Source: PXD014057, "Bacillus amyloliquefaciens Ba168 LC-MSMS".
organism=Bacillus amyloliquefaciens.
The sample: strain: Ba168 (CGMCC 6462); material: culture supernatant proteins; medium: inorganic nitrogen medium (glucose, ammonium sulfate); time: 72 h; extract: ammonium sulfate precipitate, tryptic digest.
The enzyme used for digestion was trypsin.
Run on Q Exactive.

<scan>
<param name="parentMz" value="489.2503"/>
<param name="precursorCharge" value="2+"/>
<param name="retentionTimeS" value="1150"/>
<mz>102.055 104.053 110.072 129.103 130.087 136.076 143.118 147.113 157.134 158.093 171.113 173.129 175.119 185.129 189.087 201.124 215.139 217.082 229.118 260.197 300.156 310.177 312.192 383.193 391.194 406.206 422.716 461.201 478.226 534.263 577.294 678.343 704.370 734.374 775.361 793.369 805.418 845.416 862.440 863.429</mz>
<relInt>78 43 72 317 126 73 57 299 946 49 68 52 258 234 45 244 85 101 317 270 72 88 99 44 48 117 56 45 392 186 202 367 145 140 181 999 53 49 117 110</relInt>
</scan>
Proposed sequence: AIDTVSSER (0.99)
Mods: none | Explained intensity: 65% | Backbone bonds with an ion: 6 of 8 | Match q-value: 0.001 | Peptide ends: one end was not made by the enzyme | Residues the ladder does not order: A1-I2, S7-E8
Interpreted peaks:
| m/z | ion |
|---|---|
| 175.119 | y1 |
| 391.194 | y3 |
| 478.226 | y4 |
| 577.294 | y5 |
| 678.343 | y6 |
| 793.369 | y7 |
| 185.129 | b2 |
| 300.156 | b3 |
| 158.093 | y1-NH3 |
| 461.201 | y4-NH3 |
| 775.361 | y7-H2O |
| 383.193 | b4-H2O |
| 157.134 | a2 |
| 173.129 | internal TV-CO |
| 189.087 | internal DT-CO |
| 201.124 | internal TV |
| 217.082 | internal DT |
| 229.118 | internal ID |
| 102.055 | immonium E |